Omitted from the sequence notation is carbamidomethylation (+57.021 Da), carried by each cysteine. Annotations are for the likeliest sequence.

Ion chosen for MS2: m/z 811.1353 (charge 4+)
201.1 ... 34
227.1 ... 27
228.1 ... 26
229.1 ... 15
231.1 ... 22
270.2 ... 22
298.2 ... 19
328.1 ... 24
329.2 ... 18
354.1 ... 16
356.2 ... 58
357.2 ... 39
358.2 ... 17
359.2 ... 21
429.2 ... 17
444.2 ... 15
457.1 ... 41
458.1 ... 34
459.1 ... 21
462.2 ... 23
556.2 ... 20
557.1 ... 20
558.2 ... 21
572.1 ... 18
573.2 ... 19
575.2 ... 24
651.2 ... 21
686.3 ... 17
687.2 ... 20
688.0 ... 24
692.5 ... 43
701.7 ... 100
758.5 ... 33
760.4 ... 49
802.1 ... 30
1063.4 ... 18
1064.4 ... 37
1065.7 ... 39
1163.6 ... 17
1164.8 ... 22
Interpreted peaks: a2+ at 201.1; b3-H2O+ at 298.2; b4+ at 429.2
Proposed peptides:
- DISLVQNSYMYDRDGSLVSEIVSDHENR	tentative, 60%
Precursor neutral mass: 3240.512 Da

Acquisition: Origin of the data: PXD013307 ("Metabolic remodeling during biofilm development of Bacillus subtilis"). The sample derives from Bacillus subtilis subsp. subtilis NCIB 3610 = ATCC 6051 = DSM 10. The sample: strain: NCIB 3610; material: pellicle biofilm cells; time: 28 h. Enzyme: trypsin. The technique used to fragment the peptides was HCD. Expect fragment mass errors of up to 0.5 m/z.